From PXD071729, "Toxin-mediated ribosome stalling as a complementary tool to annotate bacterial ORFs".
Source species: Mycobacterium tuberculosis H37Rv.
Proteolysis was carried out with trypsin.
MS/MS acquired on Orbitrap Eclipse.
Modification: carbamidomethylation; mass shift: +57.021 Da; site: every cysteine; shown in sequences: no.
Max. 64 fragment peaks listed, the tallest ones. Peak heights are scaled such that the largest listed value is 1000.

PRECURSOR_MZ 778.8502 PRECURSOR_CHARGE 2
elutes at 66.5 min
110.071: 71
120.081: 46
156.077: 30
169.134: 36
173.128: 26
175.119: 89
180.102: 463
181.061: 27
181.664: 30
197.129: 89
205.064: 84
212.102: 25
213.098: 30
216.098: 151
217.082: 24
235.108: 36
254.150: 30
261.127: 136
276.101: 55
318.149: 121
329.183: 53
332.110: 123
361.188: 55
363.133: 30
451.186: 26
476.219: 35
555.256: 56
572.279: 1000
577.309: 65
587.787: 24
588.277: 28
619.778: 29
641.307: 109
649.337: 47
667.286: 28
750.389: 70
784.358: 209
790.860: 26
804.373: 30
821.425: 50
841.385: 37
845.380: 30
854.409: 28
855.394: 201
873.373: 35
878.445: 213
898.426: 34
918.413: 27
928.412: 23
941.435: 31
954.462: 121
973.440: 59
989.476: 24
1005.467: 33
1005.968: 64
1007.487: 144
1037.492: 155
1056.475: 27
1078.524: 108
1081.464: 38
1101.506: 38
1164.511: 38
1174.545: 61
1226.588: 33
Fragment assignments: F immonium (120.08); y1 (175.12); b2 (217.08); b3 (332.11); y5 (649.34); y6 (750.39); y7 (821.43); y8 (878.45); y9-H2O (989.48); y9 (1007.49); y10 (1078.52)
Best hit: TDDFAEGATAFQQR [0.99]
Mods: none
Formula: C66H97N19O25
Monoisotopic mass: 1555.6903 Da
Organism: Mycobacterium tuberculosis
Measured neutral mass: 1555.686 Da
Order not fixed by the main ion series: T1-D2, A10-Q13
Probably mixed in: IM[Oxidation]GASITSDGFHM[Oxidation]VAPDPNGER [z=3] - b2 (261.13); b3 (318.15); b5 (476.22); y5 (572.28); y7 (784.36); y8 (855.39); y9 (954.46)